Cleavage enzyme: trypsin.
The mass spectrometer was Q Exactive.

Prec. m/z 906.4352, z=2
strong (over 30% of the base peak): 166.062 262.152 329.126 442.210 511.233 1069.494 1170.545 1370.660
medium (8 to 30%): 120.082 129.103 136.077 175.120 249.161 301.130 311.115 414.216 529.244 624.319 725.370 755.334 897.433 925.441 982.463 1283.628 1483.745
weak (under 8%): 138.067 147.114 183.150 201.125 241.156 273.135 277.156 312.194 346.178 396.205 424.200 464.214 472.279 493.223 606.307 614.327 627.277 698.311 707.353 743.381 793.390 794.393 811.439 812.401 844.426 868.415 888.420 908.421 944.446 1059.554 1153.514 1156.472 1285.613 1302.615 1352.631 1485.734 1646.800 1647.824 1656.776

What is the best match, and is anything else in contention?
(fo)-HYLSLTSGGLGAYSDSR
Est. probability: 0.90

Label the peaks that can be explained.
136.077: immonium Y, 138.067: a(1), 166.062: b(1), 175.120: y(1), 201.125: LS internal, 249.161: YL-CO internal, 262.152: y(2), 277.156: YL internal, 301.130: a(2), 311.115: b(2)-H2O, 329.126: b(2), 414.216: a(3), 424.200: b(3)-H2O, 442.210: b(3), 464.214: y(4), 511.233: b(4)-H2O, 529.244: b(4), 624.319: b(5)-H2O, 627.277: y(5), 698.311: y(6), 725.370: b(6)-H2O, 743.381: b(6), 755.334: y(7), 812.401: b(7)-H2O, 868.415: y(8), 897.433: parent-H2O²⁺, 908.421: y(9)-NH3, 925.441: y(9), 944.446: b(9), 982.463: y(10), 1069.494: y(11), 1153.514: y(12)-NH3, 1170.545: y(12), 1283.628: y(13), 1370.660: y(14), 1483.745: y(15), 1646.800: y(16)

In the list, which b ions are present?
b1, b2, b3, b4, b6 and b9.

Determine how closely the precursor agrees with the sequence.
The calculated m/z comes out at 906.4316, for an error of +4.0 ppm.

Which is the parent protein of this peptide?
Glutamate--glyoxylate aminotransferase 1 (GGAT1, Q9LR30), residues 91 to 107; number of other genes with the same peptide: 3.